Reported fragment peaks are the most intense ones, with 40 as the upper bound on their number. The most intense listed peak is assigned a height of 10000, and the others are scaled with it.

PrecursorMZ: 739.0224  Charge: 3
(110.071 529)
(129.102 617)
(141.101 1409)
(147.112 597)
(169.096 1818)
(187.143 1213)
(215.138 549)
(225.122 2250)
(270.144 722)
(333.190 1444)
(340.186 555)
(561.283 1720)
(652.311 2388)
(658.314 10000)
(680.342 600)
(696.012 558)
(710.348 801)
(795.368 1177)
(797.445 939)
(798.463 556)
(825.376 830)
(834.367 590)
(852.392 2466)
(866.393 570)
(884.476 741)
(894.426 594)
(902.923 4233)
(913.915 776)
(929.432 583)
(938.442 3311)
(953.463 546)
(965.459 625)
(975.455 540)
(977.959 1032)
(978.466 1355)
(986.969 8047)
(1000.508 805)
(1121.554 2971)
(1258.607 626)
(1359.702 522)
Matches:
* [Acetyl]-SLPATNTETHPAKDETFWK 99%
Mods: acetylation on the N-terminus
Molecular formula: C99H147N25O33
Explained intensity: 83%
Protein match: Protein TESPA1 (TESPA1, A2RU30)
Protein positions: 415-433
Neutral mass: 2214.045 Da
Order taken from the database: T7-E8, P11-A12, E15-F17
Matched peaks: 110.071 -> imm. H; 129.102 -> y1-H2O; 141.101 -> internal PA-CO; 147.112 -> y1; 169.096 -> internal PA; 215.138 -> a2; 225.122 -> b2-H2O; 270.144 -> internal PAT; 333.190 -> y2; 340.186 -> b3; 561.283 -> y9(2+); 658.314 -> y17(3+); 680.342 -> y11(2+); 696.012 -> y18(3+); 710.348 -> y5; 795.368 -> y13(2+); 825.376 -> y6; 852.392 -> y14(2+); 902.923 -> y15(2+); 929.432 -> y16-H2O(2+); 938.442 -> y16(2+); 953.463 -> y7; 977.959 -> y17-H2O(2+); 978.466 -> y17-NH3(2+); 986.969 -> y17(2+); 1121.554 -> y9; 1258.607 -> y10

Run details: The origin of the sample is Homo sapiens. MS/MS fragmentation: HCD.